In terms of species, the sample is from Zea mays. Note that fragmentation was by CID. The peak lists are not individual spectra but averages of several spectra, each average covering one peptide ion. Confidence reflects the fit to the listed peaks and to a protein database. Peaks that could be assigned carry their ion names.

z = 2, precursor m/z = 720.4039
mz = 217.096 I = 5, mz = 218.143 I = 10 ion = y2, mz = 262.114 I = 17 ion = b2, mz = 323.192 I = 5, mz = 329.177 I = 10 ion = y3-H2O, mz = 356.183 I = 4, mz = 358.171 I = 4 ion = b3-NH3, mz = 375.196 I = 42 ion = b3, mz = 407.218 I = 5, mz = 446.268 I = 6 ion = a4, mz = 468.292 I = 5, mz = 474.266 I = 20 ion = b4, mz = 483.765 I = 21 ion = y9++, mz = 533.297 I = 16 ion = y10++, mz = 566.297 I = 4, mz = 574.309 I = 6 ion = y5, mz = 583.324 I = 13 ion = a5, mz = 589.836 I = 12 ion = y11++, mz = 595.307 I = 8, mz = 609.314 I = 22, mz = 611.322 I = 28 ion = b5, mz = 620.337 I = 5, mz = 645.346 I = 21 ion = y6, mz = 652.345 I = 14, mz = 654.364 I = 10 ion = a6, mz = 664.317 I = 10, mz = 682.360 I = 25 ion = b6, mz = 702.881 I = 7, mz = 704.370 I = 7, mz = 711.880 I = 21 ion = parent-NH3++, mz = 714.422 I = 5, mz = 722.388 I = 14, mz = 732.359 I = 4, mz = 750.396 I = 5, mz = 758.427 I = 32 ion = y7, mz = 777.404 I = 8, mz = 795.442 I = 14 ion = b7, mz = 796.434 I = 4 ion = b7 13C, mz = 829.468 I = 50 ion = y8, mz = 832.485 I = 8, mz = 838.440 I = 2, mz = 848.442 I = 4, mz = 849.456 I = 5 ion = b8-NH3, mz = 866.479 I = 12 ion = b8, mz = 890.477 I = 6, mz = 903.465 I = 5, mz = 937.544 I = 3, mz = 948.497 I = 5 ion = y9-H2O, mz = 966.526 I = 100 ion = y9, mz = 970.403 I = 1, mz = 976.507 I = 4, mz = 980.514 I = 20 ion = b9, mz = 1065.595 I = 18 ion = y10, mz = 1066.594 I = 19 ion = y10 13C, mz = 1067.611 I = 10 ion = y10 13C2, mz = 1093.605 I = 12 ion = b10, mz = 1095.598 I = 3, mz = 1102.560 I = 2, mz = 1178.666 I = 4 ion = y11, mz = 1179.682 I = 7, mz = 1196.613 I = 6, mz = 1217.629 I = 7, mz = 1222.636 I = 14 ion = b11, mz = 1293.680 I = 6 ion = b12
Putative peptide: FNLVHALANIEAK
ID confidence: almost certain
Mods: none
Formula: C66H106N18O18
Share of listed intensity explained: 76%
Residues the ladder does not order: F1-N2